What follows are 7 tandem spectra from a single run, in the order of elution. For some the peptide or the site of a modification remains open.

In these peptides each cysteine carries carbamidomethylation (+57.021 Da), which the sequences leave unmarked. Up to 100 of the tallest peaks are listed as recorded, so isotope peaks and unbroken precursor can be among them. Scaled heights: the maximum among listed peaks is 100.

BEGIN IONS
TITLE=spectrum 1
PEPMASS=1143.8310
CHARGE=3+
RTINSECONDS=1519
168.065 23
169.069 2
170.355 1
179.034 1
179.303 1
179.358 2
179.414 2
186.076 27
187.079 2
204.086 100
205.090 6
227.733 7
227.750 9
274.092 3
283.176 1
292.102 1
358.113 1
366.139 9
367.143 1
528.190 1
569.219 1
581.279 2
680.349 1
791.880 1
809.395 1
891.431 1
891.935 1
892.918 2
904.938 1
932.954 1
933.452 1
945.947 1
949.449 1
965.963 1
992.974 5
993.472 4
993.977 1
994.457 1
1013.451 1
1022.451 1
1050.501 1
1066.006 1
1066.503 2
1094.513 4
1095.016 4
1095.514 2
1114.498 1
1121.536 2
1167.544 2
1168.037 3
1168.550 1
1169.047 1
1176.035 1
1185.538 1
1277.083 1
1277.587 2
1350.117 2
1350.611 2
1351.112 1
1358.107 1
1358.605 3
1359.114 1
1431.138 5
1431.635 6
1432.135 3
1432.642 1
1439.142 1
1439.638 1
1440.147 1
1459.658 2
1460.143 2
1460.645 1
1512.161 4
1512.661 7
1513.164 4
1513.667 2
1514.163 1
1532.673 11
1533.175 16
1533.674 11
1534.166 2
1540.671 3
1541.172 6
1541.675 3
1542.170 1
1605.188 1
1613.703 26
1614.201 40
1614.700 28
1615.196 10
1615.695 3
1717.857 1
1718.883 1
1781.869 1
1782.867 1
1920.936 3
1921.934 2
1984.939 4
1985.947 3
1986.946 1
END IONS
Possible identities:
1. ISPGKNATGM[Oxidation]EVGWYR carrying about 1648 Da of N-glycan of unsettled composition, fairly high, 90%
Peaks accounted for:
  168.065 HexNAc-2H2O
  169.069 HexNAc-2H2O+i
  186.076 HexNAc-H2O
  187.079 HexNAc-H2O+i
  204.086 HexNAc
  205.090 HexNAc+i
  283.176 int(PGK)
  366.139 HexHexNAc
  367.143 HexHexNAc+i
  581.279 y4
  680.349 y5
  891.431 Y0^2
  891.935 Y0^2+i
  949.449 y8-CH4SO
  992.974 Y1^2
  993.472 Y1^2+i
  993.977 Y1^2+2i
  1050.501 y9-CH4SO
  1066.006 Y1+Fuc^2
  1066.503 Y1+Fuc^2+i
  1094.513 Y2^2
  1095.016 Y2^2+i
  1095.514 Y2^2+2i
  1114.498 y9
  1121.536 y10-CH4SO
  1167.544 y10-H2O
  1168.550 y10-H2O+i
  1781.869 Y0
  1782.867 Y0+i
  1984.939 Y1
  1985.947 Y1+i
  1986.946 Y1+2i

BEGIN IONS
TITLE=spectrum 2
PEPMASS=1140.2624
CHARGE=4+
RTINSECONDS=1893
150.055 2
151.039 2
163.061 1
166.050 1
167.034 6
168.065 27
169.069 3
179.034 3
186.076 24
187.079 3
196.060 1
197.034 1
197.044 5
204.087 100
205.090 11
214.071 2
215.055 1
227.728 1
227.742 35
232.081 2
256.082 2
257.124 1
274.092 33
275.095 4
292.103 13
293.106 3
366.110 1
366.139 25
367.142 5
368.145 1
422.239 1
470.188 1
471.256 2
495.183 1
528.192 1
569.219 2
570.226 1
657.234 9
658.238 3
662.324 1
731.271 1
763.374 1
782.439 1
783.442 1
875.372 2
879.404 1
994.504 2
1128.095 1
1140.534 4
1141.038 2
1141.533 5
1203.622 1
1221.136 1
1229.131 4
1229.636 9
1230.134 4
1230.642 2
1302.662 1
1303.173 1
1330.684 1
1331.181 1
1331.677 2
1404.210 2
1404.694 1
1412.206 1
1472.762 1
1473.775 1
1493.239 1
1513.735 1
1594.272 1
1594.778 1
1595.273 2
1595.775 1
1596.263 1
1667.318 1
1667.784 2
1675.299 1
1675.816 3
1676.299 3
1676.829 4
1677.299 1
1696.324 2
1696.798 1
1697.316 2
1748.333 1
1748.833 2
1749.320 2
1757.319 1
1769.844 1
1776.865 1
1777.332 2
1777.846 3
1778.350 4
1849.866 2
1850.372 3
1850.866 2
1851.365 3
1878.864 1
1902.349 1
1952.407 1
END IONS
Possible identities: unassigned

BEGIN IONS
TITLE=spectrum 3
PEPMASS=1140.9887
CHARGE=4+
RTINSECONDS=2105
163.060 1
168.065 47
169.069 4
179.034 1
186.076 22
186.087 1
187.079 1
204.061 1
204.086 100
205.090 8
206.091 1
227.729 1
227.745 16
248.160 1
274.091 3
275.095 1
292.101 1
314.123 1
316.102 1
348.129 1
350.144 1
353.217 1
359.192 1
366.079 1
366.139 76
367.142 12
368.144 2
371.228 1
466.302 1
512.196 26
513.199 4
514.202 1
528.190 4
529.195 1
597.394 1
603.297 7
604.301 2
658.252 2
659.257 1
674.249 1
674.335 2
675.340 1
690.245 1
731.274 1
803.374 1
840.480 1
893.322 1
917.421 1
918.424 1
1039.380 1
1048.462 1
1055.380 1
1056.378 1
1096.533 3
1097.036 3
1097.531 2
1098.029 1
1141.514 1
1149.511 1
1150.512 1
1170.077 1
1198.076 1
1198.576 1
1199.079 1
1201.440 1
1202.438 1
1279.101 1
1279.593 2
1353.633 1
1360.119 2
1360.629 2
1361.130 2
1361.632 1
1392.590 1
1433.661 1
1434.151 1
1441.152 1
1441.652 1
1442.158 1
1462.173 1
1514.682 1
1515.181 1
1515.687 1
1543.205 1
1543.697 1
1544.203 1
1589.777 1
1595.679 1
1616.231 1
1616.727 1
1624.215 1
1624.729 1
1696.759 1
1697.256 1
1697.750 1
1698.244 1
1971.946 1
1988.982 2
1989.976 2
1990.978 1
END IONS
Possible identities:
1. AVISLLNETMNEAPEETK with an N-glycan of about 2571 Da, composition not settled, taking the precursor as the M+1 isotope peak, fairly high, 90%
Peaks accounted for:
  168.065 HexNAc-2H2O
  169.069 HexNAc-2H2O+i
  186.076 HexNAc-H2O
  187.079 HexNAc-H2O+i
  204.086 HexNAc
  205.090 HexNAc+i
  206.091 HexNAc+2i
  274.091 NeuAc-H2O
  275.095 NeuAc-H2O+i
  292.101 NeuAc
  359.192 y3-H2O
  366.139 HexHexNAc
  367.142 HexHexNAc+i
  368.144 HexHexNAc+2i
  466.302 b5-H2O
  512.196 HexHexNAcFuc
  513.199 HexHexNAcFuc+i
  514.202 HexHexNAcFuc+2i
  528.190 Hex2HexNAc
  529.195 Hex2HexNAc+i
  603.297 y5
  604.301 y5+i
  674.335 y6
  675.340 y6+i
  917.421 y8
  918.424 y8+i
  1096.533 Y1^2
  1097.036 Y1^2+i
  1097.531 Y1^2+2i
  1098.029 Y1^2+3i
  1149.511 y10
  1150.512 y10+i
  1279.101 Y3^2
  1279.593 Y3^2+i
  1360.119 Y4^2
  1360.629 Y4^2+i
  1361.130 Y4^2+2i
  1361.632 Y4^2+3i
  1441.152 Y5^2
  1441.652 Y5^2+i
  1442.158 Y5^2+2i
  1988.982 Y0
  1989.976 Y0+i
  1990.978 Y0+2i

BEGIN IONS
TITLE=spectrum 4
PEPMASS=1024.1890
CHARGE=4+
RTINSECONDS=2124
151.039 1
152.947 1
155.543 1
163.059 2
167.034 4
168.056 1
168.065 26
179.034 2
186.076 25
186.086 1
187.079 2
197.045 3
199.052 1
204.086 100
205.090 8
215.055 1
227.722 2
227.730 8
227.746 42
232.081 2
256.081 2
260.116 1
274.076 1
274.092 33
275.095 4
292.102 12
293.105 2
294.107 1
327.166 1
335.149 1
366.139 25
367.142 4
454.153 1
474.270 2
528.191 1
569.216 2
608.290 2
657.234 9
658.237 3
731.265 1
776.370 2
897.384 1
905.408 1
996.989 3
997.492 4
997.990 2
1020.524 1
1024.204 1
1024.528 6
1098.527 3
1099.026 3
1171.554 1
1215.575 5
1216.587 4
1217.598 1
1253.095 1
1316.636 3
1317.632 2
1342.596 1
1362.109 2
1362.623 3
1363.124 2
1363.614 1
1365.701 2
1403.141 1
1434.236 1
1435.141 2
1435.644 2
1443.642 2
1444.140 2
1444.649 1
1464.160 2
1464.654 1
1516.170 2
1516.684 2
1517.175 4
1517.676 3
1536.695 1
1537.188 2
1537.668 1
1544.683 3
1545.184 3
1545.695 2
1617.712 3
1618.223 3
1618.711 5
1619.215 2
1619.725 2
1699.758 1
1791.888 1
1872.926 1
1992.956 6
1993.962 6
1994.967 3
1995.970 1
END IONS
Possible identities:
1. FLNVTPNVEVNVECR plus an N-glycan near 2304 Da; its composition is open, fairly high, 90%
Peaks accounted for:
  168.065 HexNAc-2H2O
  186.076 HexNAc-H2O
  187.079 HexNAc-H2O+i
  204.086 HexNAc
  205.090 HexNAc+i
  274.092 NeuAc-H2O
  275.095 NeuAc-H2O+i
  292.102 NeuAc
  293.105 NeuAc+i
  335.149 y2
  366.139 HexHexNAc
  367.142 HexHexNAc+i
  474.270 b4
  528.191 Hex2HexNAc
  608.290 y10^2
  657.234 HexHexNAcNeuAc
  658.237 HexHexNAcNeuAc+i
  776.370 y6
  905.408 y7
  996.989 Y1^2
  997.492 Y1^2+i
  997.990 Y1^2+2i
  1098.527 Y2^2
  1099.026 Y2^2+i
  1171.554 Y2+Fuc^2
  1215.575 y10
  1216.587 y10+i
  1217.598 y10+2i
  1992.956 Y1
  1993.962 Y1+i
  1994.967 Y1+2i
  1995.970 Y1+3i

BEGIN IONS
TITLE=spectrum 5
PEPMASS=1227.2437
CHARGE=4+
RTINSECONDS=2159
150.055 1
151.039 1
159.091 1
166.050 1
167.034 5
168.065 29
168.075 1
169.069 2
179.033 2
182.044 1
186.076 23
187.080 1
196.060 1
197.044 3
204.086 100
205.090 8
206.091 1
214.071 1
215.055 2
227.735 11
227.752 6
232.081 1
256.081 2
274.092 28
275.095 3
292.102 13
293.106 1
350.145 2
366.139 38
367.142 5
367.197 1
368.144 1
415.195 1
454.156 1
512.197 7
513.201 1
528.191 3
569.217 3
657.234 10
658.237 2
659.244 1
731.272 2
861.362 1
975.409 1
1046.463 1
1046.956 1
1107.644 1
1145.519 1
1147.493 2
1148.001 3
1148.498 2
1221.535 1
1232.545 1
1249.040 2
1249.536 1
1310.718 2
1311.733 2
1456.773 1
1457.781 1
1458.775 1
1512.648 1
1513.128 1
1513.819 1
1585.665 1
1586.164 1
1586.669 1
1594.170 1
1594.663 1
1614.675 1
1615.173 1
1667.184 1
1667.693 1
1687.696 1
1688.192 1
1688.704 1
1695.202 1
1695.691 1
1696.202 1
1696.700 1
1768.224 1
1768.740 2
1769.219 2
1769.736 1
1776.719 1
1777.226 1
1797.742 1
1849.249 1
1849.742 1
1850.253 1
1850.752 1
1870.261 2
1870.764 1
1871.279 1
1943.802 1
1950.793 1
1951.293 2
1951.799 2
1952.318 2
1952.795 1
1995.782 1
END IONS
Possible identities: no peptide assigned

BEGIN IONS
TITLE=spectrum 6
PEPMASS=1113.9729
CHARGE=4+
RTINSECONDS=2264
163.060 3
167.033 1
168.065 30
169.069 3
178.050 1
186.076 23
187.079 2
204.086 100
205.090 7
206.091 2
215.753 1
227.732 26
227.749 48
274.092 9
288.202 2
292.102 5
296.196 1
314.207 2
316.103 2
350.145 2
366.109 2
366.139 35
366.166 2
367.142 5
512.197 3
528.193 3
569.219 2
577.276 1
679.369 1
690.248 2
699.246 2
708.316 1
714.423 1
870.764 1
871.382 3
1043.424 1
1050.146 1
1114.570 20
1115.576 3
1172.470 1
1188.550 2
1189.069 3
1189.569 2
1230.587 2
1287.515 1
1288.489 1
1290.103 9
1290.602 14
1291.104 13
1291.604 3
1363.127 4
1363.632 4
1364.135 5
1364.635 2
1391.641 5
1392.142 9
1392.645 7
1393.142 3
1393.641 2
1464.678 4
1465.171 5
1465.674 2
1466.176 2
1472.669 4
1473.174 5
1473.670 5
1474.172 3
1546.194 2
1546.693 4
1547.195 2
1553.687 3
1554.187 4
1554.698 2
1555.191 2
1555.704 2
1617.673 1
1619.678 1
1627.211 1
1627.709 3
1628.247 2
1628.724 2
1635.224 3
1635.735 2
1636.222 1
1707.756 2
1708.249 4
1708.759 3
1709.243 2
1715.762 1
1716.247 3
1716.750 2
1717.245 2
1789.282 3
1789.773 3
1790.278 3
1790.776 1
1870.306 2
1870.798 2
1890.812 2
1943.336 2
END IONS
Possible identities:
1. VLTLANFTTKDEGDYMCELR, glycosylated (about 2077 Da of glycan, composition uncertain), fairly high, 90%
Peaks accounted for:
  168.065 HexNAc-2H2O
  169.069 HexNAc-2H2O+i
  186.076 HexNAc-H2O
  187.079 HexNAc-H2O+i
  204.086 HexNAc
  205.090 HexNAc+i
  206.091 HexNAc+2i
  288.202 y2
  296.196 b3-H2O
  314.207 b3
  366.139 HexHexNAc
  367.142 HexHexNAc+i
  512.197 HexHexNAcFuc
  528.193 Hex2HexNAc
  577.276 y4
  708.316 y5
  871.382 y6
  1043.424 y8
  1172.470 y9
  1290.103 Y1^2
  1290.602 Y1^2+i
  1291.104 Y1^2+2i
  1291.604 Y1^2+3i
  1363.127 Y1+Fuc^2
  1363.632 Y1+Fuc^2+i
  1364.135 Y1+Fuc^2+2i
  1364.635 Y1+Fuc^2+3i
  1391.641 Y2^2
  1392.142 Y2^2+i
  1392.645 Y2^2+2i
  1393.142 Y2^2+3i
  1464.678 Y2+Fuc^2
  1465.171 Y2+Fuc^2+i
  1465.674 Y2+Fuc^2+2i
  1466.176 Y2+Fuc^2+3i
  1472.669 Y3^2
  1473.174 Y3^2+i
  1473.670 Y3^2+2i
  1474.172 Y3^2+3i
  1553.687 Y4^2
  1554.187 Y4^2+i
  1554.698 Y4^2+2i
  1555.191 Y4^2+3i
  1617.673 y13

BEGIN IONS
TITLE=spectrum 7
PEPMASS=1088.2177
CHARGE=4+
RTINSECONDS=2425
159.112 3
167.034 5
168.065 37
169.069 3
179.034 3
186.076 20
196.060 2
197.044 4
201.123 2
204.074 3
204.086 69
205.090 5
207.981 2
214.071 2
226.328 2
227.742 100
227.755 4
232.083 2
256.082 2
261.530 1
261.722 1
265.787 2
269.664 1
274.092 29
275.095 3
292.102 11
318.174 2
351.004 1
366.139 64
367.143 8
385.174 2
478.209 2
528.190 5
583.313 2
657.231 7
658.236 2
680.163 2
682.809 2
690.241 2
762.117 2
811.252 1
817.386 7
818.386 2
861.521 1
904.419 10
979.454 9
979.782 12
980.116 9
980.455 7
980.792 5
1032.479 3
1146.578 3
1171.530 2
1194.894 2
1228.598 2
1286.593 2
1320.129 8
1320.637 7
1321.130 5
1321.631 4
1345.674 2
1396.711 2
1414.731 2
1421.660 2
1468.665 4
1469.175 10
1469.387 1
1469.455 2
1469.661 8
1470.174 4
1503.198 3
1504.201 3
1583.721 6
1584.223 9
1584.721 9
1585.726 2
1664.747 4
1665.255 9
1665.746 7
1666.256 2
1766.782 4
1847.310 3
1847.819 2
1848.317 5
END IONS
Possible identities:
1. SLGEVN[Glycan:HexNAc4Hex5NeuAc1]FTATAEALQSPELCGNK, fairly high, 90%
PTMs: an N-glycan of composition HexNAc4Hex5NeuAc1 on N6
Order not shown by the fragments: S1-L2, G3-L14, P17-L19, G21-K23
Peaks accounted for:
  168.065 HexNAc-2H2O
  169.069 HexNAc-2H2O+i
  186.076 HexNAc-H2O
  201.123 b2
  204.086 HexNAc
  205.090 HexNAc+i
  274.092 NeuAc-H2O
  275.095 NeuAc-H2O+i
  292.102 NeuAc
  318.174 y3
  366.139 HexHexNAc
  367.143 HexHexNAc+i
  478.209 y4
  528.190 Hex2HexNAc
  657.231 HexHexNAcNeuAc
  658.236 HexHexNAcNeuAc+i
  817.386 y7
  818.386 y7+i
  904.419 y8
  1032.479 y9
  1320.129 Y1^2
  1320.637 Y1^2+i
  1321.130 Y1^2+2i
  1321.631 Y1^2+3i
  1421.660 Y2^2
  1583.721 Y4^2
  1584.223 Y4^2+i
  1584.721 Y4^2+2i
  1664.747 Y5^2
  1665.255 Y5^2+i
  1665.746 Y5^2+2i
  1666.256 Y5^2+3i

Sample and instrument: Proteins were proteolysed with trypsin. Dissociation method: HCD.